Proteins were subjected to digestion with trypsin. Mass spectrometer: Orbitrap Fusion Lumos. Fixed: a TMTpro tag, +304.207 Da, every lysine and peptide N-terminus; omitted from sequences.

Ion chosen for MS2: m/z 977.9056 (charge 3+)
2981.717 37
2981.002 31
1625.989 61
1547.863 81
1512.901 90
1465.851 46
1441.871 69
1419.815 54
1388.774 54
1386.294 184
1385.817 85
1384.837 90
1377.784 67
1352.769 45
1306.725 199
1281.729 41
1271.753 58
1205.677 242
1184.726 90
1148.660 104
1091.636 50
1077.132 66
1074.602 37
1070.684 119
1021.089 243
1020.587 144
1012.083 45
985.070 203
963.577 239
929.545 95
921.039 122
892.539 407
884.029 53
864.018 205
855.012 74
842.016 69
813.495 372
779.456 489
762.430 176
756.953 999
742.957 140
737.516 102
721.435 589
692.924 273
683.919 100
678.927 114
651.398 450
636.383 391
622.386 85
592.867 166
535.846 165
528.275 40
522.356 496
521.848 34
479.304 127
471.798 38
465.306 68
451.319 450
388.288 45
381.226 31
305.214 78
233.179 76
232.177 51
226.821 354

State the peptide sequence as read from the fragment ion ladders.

Precursor record: m/z 977.9056 | charge 3+ | neutral mass 2930.695 Da.

y ions, from the C-terminus, starting at water plus a proton (19.018):
y1 451.319: +432.301 = K(+304.21)
y2 522.356: +71.037 = A
y3 651.398: +129.042 = tentatively E
y4 779.456: +128.058 = Q
y5 892.539: +113.083 = L/I
y6 963.577: +71.038 = A
y7 1091.636: +128.059 = Q
y8 1148.660: +57.024 = G
y9 1205.677: +57.017 = G
y10 1306.725: +101.048 = T
y11 1419.815: +113.090 = L/I
y 1547.863: +128.048 = a gap (could be Q, or A + G, in either order)
From the end of the y ladder to the whole peptide (MH+): 1383.84 = residues not identified by this step

We read the b series from the N-terminus, starting from a proton (1.007):
b1 737.516: +736.509 = K(+304.21) with the terminal +304.21
b 1070.684: +333.168 = residues not identified by this step
b 1184.726: +114.042 = N
b 1271.753: +87.027 = S
b 1384.837: +113.084 = L/I
b 1441.871: +57.034 = G
b 1512.901: +71.030 = A
b 1625.989: +113.088 = L/I

Sequence with mass gaps: K[gap 333.168]NSLGALTGGQALQ[gap 129.042]AK. Mass does not tell L from I, so L stands for either.

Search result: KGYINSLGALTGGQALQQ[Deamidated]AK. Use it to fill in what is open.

- GYI: calculated 333.169, observed 333.168
- Q[Deamidated]: calculated 129.043, observed 129.042
The peptide's calculated mass is 2930.701 Da.

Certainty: high
Annotation: 305.21 [cleaved tag] | 451.32 [y1] | 479.30 [b3 2+] | 522.36 [y2] | 535.85 [b4 2+] | 592.87 [b5 2+] | 636.38 [b6 2+] | 651.40 [y3] | 683.92 [b7-H2O 2+] | 692.92 [b7 2+] | 721.44 [b8 2+] | 737.52 [b1] | 756.95 [b9 2+] | 762.43 [y4-NH3] | 779.46 [y4] | 813.50 [b10 2+] | 855.01 [b11-H2O 2+] | 864.02 [b11 2+] | 892.54 [y5] | 921.04 [b13 2+] | 963.58 [y6] | 985.07 [b14 2+] | 1012.08 [b15-NH3 2+] | 1020.59 [b15 2+] | 1021.09 [b15 2+ 13C] | 1070.68 [b4] | 1074.60 [y7-NH3] | 1077.13 [b16 2+] | 1091.64 [y7] | 1148.66 [y8] | 1184.73 [b5] | 1205.68 [y9] | 1271.75 [b6] | 1306.73 [y10] | 1384.84 [b7] | 1419.82 [y11] | 1441.87 [b8] | 1512.90 [b9] | 1547.86 [y13] | 1625.99 [b10]